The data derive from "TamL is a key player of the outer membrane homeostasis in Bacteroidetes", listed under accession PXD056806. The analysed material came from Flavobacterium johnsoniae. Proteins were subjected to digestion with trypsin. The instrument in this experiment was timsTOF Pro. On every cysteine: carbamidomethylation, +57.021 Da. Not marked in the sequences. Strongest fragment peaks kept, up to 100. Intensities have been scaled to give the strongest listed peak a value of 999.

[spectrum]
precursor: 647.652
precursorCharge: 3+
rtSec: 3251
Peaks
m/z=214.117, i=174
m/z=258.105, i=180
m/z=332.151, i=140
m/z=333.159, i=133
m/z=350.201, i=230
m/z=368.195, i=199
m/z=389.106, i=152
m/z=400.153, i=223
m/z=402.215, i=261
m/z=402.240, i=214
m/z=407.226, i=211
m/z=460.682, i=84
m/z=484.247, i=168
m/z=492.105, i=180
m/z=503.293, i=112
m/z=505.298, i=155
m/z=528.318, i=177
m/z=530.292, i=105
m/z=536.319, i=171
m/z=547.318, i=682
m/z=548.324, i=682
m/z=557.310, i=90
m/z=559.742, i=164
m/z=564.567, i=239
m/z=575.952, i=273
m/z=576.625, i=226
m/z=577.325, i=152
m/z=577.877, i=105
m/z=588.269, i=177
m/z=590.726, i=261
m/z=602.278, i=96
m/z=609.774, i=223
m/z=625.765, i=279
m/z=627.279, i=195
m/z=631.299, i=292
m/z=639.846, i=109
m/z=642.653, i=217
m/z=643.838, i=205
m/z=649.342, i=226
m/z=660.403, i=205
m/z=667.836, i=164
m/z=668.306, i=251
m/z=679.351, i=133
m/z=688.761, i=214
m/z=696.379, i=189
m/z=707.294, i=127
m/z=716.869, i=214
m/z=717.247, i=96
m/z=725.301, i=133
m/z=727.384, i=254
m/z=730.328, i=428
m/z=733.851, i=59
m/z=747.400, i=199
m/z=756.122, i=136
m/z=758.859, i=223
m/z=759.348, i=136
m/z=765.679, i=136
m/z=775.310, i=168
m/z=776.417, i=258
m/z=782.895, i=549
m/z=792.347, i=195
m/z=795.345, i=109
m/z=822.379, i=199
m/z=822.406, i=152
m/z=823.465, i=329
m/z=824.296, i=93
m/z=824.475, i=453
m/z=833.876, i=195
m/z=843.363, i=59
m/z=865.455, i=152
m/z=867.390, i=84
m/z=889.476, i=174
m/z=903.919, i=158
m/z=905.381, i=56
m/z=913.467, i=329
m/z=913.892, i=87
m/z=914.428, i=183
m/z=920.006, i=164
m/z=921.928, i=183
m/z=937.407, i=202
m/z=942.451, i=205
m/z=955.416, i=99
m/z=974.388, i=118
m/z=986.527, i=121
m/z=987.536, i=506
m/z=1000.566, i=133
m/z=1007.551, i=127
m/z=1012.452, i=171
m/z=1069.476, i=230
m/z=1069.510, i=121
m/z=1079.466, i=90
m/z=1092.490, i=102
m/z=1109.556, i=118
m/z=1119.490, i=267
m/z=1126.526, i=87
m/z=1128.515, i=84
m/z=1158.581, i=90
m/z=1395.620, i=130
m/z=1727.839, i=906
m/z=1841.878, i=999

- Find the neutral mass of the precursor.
  The calculation (m/z − 1.00728) × 3 returns 1939.934 Da.

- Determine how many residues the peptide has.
  Residues: 16.

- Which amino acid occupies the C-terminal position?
  R, that is, arginine.

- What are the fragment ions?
  547.32 [y5], 660.40 [y6], 823.47 [y7], 986.53 [y8], 643.84 [y11++], 782.90 [y13++], 1727.84 [y14], 1841.88 [y15], 214.12 [b2], 955.42 [b8], 559.74 [b9++], 530.29 [y5-NH3], 577.33 [y10-H2O++], 716.87 [y12-NH3++], 937.41 [b8-H2O]

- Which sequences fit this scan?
  VNYDYDGKYYITGTIR
Certainty: 0.99

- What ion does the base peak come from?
  That peak, m/z 1841.878, is y15: the last 15 residues (NYDYDGKYYITGTIR), charge 1+.

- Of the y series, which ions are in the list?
  y5, y6, y7, y8, y11, y13, y14 and y15.

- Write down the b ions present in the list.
  b2, b8 and b9.

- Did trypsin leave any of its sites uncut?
  Number missed: 1, directly after K8.